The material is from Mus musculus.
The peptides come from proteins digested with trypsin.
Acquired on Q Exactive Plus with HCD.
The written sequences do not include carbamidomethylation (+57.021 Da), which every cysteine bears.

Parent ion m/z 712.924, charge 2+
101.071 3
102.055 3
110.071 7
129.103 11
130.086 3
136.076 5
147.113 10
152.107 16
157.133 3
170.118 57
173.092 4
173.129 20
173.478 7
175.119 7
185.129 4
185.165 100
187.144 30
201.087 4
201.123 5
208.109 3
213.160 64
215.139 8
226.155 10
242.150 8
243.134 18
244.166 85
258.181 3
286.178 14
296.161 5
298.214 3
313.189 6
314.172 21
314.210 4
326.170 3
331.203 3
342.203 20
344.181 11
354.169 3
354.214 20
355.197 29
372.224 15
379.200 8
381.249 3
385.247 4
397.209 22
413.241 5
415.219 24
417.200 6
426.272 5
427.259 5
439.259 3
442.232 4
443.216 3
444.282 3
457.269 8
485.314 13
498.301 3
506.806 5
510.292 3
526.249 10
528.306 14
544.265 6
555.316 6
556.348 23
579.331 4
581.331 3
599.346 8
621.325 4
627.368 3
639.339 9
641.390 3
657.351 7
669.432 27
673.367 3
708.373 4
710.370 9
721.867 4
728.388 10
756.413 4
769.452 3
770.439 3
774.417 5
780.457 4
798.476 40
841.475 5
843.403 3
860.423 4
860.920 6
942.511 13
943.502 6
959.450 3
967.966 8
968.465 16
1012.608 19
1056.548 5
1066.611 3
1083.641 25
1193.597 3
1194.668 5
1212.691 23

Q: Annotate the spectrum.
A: y1 = 147.113 | y2 = 244.166 | y3 = 372.224 | y4 = 485.314 | y5 = 556.348 | y6 = 669.432 | y7 = 798.476 | y8 = 1012.608 | y8²⁺ = 506.806 | y9 = 1083.641 | y10 = 1212.691 | b2 = 213.160 | b3 = 342.203 | b4 = 413.241 | b5 = 627.368 | b6 = 756.413 | y1-H2O = 129.103 | y1-NH3 = 130.086 | y2-H2O = 226.155 | y3-H2O = 354.214 | y3-NH3 = 355.197 | y7-H2O = 780.457 | y9-NH3 = 1066.611 | y10-H2O = 1194.668 | a2 = 185.165 | a3 = 314.210 | a4 = 385.247 | internal LA-CO = 157.133 | internal EA-CO = 173.092 | internal LA = 185.129 | internal EA = 201.087 | internal LE-CO = 215.139 | internal LQ = 242.150 | internal LE = 243.134 | internal AK(+86.04)-CO = 258.181 | internal AK(+86.04) = 286.178 | internal LEA-H2O = 296.161 | internal LAL = 298.214 | internal ALQ = 313.189 | internal LEA = 314.172 | internal K(+86.04)E-H2O = 326.170 | internal K(+86.04)E = 344.181 | internal EAK(+86.04)-H2O = 397.209 | internal EAK(+86.04) = 415.219 | internal LALQ = 426.272 | internal ELAL = 427.259 | internal K(+86.04)EL-H2O = 439.259 | internal K(+86.04)EL = 457.269 | internal LEAK(+86.04) = 528.306 | internal EAK(+86.04)E = 544.265 | Q immonium = 101.071 | E immonium = 102.055

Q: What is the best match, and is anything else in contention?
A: VLEAK(+86.04)ELALQPK (probable, 90%)